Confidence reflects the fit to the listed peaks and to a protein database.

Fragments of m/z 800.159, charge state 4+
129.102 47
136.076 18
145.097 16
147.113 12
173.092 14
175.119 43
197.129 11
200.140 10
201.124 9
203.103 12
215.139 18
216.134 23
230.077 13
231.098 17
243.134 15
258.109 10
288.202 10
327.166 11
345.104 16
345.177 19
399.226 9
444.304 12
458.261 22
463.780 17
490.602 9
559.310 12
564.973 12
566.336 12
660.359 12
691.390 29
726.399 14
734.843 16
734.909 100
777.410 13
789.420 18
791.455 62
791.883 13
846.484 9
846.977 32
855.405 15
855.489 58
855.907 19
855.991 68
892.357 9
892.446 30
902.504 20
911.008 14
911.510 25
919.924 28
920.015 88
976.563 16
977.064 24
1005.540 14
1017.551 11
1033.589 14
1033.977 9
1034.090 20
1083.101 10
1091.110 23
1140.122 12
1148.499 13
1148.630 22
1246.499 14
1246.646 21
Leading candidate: SKELTTEIDNN[+0.9840]IEQISSYKSEITELRR (confidence 35%) / SKELTTEIDN[+0.9840]NIEQISSYKSEITELRR (confidence 35%) / SKELTTEIDNNIEQ[+0.9840]ISSYKSEITELRR (confidence 15%)
Too few site-determining ions to place the modification firmly.
Species: Homo sapiens
Fragment assignments (top candidate):
136.076 → immonium Y
173.092 → b3^2
175.119 → y1
216.134 → b2
327.166 → b3-H2O
345.177 → b3
444.304 → y3
458.261 → b4
559.310 → b5
660.359 → b6

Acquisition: This sample is of Homo sapiens origin. The sample: clinical group: histologically normal; time: adult; material: lung; extract: SDS-PAGE gel protein fractionation; method: gel fractionation, LTQ Orbitrap Elite; fraction: 10. The proteins underwent trypsin digestion. The experiment used HCD for fragmentation.